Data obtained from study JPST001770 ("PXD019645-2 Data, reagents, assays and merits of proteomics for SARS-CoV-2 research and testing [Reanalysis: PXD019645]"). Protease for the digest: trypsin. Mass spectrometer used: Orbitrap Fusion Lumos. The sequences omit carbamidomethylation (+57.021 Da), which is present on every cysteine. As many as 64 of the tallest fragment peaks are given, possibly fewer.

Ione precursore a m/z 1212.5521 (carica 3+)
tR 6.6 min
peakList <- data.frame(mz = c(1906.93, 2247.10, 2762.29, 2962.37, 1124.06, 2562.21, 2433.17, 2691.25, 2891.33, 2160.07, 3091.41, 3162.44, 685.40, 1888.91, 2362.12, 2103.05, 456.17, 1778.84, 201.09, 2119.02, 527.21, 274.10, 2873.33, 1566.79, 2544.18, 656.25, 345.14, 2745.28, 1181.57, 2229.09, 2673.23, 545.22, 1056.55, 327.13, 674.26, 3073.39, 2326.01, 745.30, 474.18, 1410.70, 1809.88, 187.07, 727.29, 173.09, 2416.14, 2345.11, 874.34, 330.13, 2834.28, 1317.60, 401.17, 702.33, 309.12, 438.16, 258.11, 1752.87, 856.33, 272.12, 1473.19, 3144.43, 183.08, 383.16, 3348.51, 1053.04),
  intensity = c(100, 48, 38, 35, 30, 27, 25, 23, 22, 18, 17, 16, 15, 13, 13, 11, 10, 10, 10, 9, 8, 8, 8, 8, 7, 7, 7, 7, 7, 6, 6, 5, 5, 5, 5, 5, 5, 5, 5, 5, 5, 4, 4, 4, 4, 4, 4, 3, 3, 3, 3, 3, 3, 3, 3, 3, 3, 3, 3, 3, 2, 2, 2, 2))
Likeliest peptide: EASGEAEAEAEEADSGPVPGGERPAGEGQGEPTSRPK (prob. 99%)
Modified residues: none
Calculated mass: 3634.6255 Da
Error: +2.5 ppm
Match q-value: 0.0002
Order not shown by the fragments: E1-A2, P17-V18, G21-E22, P24-E27, G28-E31, P32-K37
Ions assigned: a2 = 173.09, b2-H2O = 183.08, internal GE = 187.07, b2 = 201.09, internal GEA = 258.11, internal AEA = 272.12, internal SGE = 274.10, b4-H2O = 327.13, internal EAE = 330.13, b4 = 345.14, b5-H2O = 456.17, b5 = 474.18, b6-H2O = 527.21, b6 = 545.22, b7-H2O = 656.25, b7 = 674.26, y6 = 685.40, b8-H2O = 727.29, b8 = 745.30, b9-H2O = 856.33, b9 = 874.34, y10 = 1056.55, y23 2+ = 1124.06, y24 2+ = 1181.57, y14 = 1410.70, y15 = 1566.79, y17 = 1752.87, y18 = 1809.88, y19-H2O = 1888.91, y19 = 1906.93, y21 = 2103.05, y22 = 2160.07, y23-H2O = 2229.09, y23 = 2247.10, y24-NH3 = 2345.11, y24 = 2362.12, y25-NH3 = 2416.14, y25 = 2433.17, y26-H2O = 2544.18, y26 = 2562.21, y27-H2O = 2673.23, y27 = 2691.25, y28-NH3 = 2745.28, y28 = 2762.29, y29-H2O = 2873.33, y29 = 2891.33, y30 = 2962.37, y31-H2O = 3073.39, y31 = 3091.41, y32-H2O = 3144.43, y32 = 3162.44, y34 = 3348.51